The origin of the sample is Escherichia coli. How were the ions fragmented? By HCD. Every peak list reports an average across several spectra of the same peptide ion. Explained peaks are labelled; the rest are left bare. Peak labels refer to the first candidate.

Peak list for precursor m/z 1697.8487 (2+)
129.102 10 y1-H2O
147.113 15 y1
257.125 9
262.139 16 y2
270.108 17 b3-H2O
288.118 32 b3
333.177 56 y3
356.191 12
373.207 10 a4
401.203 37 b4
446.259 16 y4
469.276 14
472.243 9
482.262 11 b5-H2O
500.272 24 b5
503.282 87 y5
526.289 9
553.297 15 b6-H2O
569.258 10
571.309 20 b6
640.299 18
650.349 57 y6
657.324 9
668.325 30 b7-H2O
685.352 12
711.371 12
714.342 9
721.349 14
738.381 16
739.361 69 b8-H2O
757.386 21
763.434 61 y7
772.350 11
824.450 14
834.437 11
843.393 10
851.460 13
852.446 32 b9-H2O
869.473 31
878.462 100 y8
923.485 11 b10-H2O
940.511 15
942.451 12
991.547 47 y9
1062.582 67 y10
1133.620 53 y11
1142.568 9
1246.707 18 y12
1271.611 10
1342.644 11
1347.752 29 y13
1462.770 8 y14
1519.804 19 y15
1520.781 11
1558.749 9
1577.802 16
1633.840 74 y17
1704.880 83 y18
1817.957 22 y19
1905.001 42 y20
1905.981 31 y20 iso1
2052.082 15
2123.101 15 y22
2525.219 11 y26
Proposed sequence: GTEIVAN(deam)AIADSEAFSIAGGGDTLAAIDLFGIADK - confident, 99%
Modified residues: deamidation on N7 | Chemical formula: C149H236N36O54 | Calculated monoisotopic mass: 3393.6828 Da | Share of listed intensity explained: 77% | Protein match: Phosphoglycerate kinase (pgk, P0A799) | Protein positions: 321-355 | Order taken from the database: G1-E3, N7-I9, A10-E13, A14-F15